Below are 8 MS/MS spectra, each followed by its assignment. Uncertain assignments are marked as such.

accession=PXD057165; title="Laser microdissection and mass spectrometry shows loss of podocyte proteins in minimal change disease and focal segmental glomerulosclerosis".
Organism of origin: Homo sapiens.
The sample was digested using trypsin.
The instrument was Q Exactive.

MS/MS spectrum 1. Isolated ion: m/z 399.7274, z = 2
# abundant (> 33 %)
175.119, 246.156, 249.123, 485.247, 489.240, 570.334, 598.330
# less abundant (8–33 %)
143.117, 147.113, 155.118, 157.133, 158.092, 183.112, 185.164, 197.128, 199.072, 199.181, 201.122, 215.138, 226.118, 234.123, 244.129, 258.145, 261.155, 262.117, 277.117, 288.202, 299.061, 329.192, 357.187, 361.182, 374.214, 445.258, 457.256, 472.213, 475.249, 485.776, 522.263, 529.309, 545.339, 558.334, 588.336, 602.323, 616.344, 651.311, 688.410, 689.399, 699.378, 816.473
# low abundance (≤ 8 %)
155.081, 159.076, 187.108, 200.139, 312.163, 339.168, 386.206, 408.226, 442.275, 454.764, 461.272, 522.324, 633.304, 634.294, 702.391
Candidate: VTHTVNK (prob. 0.75); alternatively VPLAGEGR (prob. 0.10)
The fragments do not clearly separate these candidates.
Peak annotations for the leading candidate: {"147.113": "y1", "183.112": "b2-H2O", "201.122": "b2", "244.129": "y2-NH3", "261.155": "y2", "461.272": "y4", "598.330": "y5", "699.378": "y6"}

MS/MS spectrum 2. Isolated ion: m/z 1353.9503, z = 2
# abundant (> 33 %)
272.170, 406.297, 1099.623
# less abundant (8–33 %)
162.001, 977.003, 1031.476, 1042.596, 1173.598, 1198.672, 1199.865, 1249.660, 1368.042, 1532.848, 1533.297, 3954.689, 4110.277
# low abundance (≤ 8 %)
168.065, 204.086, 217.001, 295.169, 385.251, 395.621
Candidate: unidentified

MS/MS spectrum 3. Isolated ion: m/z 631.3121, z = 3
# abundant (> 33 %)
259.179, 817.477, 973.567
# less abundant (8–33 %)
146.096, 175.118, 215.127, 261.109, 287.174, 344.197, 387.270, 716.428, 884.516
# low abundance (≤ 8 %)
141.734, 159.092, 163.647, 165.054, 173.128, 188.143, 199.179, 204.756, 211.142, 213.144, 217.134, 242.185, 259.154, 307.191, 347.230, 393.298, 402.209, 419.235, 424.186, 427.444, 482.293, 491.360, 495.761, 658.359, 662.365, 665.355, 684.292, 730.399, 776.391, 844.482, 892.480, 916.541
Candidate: no reliable match

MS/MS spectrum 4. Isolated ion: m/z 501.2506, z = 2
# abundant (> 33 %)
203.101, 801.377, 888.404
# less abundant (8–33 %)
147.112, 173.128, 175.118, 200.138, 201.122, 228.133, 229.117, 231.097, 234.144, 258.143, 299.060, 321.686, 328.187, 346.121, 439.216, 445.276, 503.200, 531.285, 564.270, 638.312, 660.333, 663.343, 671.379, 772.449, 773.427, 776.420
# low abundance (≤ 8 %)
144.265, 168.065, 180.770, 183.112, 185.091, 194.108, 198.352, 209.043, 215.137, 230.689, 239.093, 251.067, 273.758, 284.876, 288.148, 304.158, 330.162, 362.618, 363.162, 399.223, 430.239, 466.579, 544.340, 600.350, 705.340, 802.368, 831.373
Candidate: ISYAQYEK (prob. 0.85)
Molecular formula: C46H68N10O15
Matched intensity: 36%
Protein match: Protein-glutamine gamma-glutamyltransferase E (TGM3, Q08188)
Location: 555-562
Peak annotations: {"147.112": "y1", "173.128": "a2", "183.112": "b2-H2O", "201.122": "b2", "258.143": "y2-H2O", "363.162": "internal YAQ", "439.216": "y3", "638.312": "y5", "801.377": "y6", "888.404": "y7"}

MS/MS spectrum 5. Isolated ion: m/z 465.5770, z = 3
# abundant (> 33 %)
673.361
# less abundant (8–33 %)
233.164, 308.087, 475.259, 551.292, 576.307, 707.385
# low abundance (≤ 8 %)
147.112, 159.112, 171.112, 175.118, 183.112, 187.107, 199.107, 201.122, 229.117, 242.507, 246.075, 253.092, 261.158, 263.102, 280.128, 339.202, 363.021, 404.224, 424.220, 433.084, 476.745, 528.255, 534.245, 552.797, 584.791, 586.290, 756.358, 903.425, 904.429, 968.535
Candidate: unidentified

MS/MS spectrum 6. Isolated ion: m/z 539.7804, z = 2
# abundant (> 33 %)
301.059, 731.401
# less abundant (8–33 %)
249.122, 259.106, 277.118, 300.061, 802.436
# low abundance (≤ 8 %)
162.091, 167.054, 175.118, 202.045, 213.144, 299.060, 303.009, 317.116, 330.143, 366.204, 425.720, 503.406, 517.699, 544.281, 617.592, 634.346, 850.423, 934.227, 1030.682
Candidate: EFAAALTAER (prob. 0.55)
Peak annotations: {"175.118": "y1", "249.122": "a2", "259.106": "b2-H2O", "277.118": "b2", "330.143": "b3-H2O", "366.204": "y7++", "731.401": "y7", "802.436": "y8"}

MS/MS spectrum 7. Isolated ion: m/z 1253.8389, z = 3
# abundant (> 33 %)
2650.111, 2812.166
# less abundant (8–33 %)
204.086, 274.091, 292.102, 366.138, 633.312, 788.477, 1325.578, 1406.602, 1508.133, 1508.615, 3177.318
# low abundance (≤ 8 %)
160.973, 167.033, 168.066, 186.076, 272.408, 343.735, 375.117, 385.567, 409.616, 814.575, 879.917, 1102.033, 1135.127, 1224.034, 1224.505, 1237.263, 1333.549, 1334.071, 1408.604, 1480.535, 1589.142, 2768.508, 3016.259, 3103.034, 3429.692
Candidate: no peptide assigned

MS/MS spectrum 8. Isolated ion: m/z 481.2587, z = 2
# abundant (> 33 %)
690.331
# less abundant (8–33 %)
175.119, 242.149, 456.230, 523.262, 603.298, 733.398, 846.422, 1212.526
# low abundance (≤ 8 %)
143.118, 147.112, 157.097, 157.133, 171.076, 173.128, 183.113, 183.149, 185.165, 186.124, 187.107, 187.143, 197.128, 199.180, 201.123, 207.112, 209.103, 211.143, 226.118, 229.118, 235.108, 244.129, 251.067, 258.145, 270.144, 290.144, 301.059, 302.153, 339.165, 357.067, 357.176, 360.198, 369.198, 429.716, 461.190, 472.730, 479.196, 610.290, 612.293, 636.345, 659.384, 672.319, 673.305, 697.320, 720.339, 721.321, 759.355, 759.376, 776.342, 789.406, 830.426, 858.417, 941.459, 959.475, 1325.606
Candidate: EVPIYANR (prob. 0.80)
Peak annotations: {"175.119": "y1", "201.123": "a2", "229.118": "b2", "360.198": "y3", "523.262": "y4", "636.345": "y5", "733.398": "y6"}